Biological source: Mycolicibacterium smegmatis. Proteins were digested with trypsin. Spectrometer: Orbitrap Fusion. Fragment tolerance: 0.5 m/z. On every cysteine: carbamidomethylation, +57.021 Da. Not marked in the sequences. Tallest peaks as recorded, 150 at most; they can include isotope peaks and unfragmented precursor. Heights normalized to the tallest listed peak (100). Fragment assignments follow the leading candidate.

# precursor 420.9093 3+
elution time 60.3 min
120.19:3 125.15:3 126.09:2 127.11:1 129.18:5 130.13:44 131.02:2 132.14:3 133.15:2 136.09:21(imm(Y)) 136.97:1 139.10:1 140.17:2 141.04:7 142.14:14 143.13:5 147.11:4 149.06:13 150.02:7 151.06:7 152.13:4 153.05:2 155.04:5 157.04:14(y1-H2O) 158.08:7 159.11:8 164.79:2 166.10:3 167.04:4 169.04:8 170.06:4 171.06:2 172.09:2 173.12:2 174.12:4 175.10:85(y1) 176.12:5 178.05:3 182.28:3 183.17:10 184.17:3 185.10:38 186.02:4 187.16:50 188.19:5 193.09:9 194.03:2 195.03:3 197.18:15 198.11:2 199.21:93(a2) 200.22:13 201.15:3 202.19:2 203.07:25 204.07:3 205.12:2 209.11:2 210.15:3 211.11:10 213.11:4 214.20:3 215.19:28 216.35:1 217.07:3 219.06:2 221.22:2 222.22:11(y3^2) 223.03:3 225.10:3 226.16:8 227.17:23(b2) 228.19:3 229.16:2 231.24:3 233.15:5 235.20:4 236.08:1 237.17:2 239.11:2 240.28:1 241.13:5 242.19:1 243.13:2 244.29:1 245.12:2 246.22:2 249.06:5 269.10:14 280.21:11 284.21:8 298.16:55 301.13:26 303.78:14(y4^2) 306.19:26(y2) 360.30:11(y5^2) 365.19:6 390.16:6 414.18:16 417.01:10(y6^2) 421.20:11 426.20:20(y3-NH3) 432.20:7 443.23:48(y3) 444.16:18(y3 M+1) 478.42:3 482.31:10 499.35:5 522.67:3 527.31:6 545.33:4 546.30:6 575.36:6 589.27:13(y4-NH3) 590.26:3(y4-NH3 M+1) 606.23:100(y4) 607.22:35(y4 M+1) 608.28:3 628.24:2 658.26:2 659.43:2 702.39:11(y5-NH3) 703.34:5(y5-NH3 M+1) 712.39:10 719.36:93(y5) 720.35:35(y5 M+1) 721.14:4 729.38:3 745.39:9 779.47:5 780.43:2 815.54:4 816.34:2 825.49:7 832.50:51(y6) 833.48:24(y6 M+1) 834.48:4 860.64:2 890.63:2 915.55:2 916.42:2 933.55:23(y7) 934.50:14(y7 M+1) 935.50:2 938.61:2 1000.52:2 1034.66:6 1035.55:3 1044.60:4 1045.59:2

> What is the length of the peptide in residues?
Number of residues: 10.

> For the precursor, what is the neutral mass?
Taking the proton mass 1.00728 off the m/z and then multiplying by 3 gives 1259.706 Da.

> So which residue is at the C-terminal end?
R (arginine).

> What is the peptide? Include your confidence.
ILTTLLYHMR [near certain, 99%]

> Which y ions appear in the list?
y1, y2, y3, y4, y5, y6 and y7.

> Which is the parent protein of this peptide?
Acyl-CoA dehydrogenase (MSMEG_5199, A0R2Q7), residues 350 to 359.

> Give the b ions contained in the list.
b2.

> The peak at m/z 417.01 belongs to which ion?
The ion at m/z 417.01 is y6^2, corresponding to the last 6 residues (LLYHMR), charge 2+.